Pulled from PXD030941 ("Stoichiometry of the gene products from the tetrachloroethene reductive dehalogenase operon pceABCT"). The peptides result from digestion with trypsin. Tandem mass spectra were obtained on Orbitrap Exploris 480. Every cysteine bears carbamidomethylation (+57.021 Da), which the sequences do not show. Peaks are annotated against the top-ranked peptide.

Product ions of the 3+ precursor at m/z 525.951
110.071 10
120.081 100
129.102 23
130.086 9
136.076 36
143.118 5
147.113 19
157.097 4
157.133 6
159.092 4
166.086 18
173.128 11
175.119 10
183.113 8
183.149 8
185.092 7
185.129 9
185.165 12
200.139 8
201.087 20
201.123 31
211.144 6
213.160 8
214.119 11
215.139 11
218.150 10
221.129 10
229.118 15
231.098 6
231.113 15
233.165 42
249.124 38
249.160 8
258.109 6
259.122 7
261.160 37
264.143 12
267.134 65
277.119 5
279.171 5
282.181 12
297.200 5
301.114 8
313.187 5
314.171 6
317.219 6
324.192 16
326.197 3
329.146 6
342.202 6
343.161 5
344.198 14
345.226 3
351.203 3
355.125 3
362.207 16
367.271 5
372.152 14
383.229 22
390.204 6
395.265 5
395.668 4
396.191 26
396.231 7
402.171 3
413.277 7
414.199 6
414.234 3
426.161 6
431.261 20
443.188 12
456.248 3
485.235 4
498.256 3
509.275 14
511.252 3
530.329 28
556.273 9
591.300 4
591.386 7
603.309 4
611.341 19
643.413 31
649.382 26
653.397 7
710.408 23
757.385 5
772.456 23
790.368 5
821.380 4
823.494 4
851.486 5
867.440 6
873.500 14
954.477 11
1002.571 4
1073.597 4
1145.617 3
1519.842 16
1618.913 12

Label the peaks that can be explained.
120.081: imm F
201.123: y2-NH3
643.413: y6
530.329: y5
396.191: b4-H2O
129.102: y1-H2O
772.456: y7
431.261: y4
147.113: y1
324.192: ELV-H2O internal
873.500: y8
372.152: NDAA internal
214.119: AAA internal
218.150: y2
130.086: y1-NH3
556.273: b6
301.114: NDA internal
200.139: a2
414.199: b4
342.202: ELV internal
317.219: y3
258.109: DAA internal
329.146: DAAA internal
313.187: VNV internal
343.161: b3
485.235: b5
1002.571: y9-H2O
1073.597: y10-H2O
414.234: y4-NH3
456.248: ELVN internal
1145.617: y11-NH3

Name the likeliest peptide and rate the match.
- INDAAAFTELVNVAK - 98%

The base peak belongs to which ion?
m/z 120.081 is identified as imm F, representing the immonium ion of phenylalanine.

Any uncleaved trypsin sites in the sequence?
No, none.

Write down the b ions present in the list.
b3, b4, b5 and b6.

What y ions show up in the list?
y1, y2, y3, y4, y5, y6, y7 and y8.